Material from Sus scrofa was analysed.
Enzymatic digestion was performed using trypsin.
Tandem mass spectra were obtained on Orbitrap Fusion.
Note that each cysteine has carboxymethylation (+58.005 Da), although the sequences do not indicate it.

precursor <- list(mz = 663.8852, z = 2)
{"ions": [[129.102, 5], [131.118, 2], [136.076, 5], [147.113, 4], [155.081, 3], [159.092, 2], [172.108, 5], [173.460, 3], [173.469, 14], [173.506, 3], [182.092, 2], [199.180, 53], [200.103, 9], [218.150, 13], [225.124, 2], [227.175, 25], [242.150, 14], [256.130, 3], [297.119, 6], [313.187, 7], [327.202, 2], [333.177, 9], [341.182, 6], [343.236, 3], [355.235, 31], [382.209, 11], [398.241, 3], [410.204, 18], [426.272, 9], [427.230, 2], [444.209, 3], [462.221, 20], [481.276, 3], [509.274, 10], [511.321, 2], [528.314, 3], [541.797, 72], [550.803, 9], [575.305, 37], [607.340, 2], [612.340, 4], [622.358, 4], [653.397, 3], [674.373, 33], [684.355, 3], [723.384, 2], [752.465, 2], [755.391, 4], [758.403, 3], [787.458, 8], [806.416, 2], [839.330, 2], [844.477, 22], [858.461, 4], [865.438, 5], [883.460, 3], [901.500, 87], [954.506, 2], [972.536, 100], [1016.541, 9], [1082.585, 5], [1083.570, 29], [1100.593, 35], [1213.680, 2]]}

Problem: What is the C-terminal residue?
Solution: That is lysine (K).

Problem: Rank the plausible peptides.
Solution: LLQAGGLVIEDAK (prob. 0.99)

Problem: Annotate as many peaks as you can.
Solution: 147.11 y1 +K, 218.15 y2 +A, 333.18 y3 +D, 462.22 y4 +E, 575.31 y5 +I, 674.37 y6 +V, 787.46 y7 +L, 844.48 y8 +G, 901.50 y9 +G, 972.54 y10 +A, 1100.59 y11 +Q, 550.80 y11^2, 1213.68 y12 +L, 607.34 y12^2, 227.18 b2 +LL, 355.24 b3 +Q, 426.27 b4 +A, 653.40 b7 +GGL, 752.47 b8 +V, 129.10 y1-18, 444.21 y4-18, 1082.59 y11-18, 1083.57 y11-17, 541.80 y11-18^2, 199.18 a2, 172.11 int(QA-28), 200.10 int(QA), 242.15 int(LQ), 313.19 int(LQA), 327.20 int(GGLV)